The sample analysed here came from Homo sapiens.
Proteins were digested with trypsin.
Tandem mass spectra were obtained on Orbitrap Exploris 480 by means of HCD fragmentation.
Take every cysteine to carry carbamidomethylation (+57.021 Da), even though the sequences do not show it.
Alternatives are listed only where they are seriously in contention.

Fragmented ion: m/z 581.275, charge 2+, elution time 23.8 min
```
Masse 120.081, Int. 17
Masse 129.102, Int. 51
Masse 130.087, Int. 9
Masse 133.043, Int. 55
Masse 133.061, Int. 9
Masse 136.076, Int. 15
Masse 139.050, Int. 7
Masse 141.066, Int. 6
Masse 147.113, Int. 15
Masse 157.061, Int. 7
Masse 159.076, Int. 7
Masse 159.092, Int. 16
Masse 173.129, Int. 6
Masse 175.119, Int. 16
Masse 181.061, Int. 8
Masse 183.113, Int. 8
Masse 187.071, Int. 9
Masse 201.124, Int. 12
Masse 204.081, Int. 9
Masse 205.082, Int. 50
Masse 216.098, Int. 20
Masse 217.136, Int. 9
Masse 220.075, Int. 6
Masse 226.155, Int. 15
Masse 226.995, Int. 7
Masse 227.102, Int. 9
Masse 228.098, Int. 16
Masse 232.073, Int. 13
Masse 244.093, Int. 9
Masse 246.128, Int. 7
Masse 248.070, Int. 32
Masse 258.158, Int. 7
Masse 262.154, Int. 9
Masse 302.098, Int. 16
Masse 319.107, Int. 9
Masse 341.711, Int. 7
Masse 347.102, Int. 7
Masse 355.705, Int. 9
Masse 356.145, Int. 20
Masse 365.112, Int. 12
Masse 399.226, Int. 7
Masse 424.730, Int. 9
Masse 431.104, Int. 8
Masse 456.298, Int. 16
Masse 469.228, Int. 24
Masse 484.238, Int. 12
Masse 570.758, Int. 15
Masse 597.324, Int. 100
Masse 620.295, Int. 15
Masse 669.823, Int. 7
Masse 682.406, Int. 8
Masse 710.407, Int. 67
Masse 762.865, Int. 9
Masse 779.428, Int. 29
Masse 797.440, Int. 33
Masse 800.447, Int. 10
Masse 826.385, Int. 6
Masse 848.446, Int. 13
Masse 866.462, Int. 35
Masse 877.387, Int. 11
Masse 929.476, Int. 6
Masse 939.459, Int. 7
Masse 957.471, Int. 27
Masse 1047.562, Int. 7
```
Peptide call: KPEELISCAD, probability 0.50 or KPEELLSCAD, probability 0.50
The sequence fits with Ile and with Leu.
Measured neutral mass: 1160.535 Da
Annotated peaks (best match): 133.043 = imm(C(cam)); 187.071 = y2-H2O; 205.082 = y2; 226.155 = b2; 319.107 = internal SCA; 347.102 = y3-H2O; 355.705 = b6++; 356.145 = internal PEE; 365.112 = y3; 399.226 = b7++; 469.228 = internal PEEL; 484.238 = b4; 597.324 = b5; 710.407 = b6; 779.428 = b7-H2O; 797.440 = b7; 929.476 = a8; 939.459 = b8-H2O; 957.471 = b8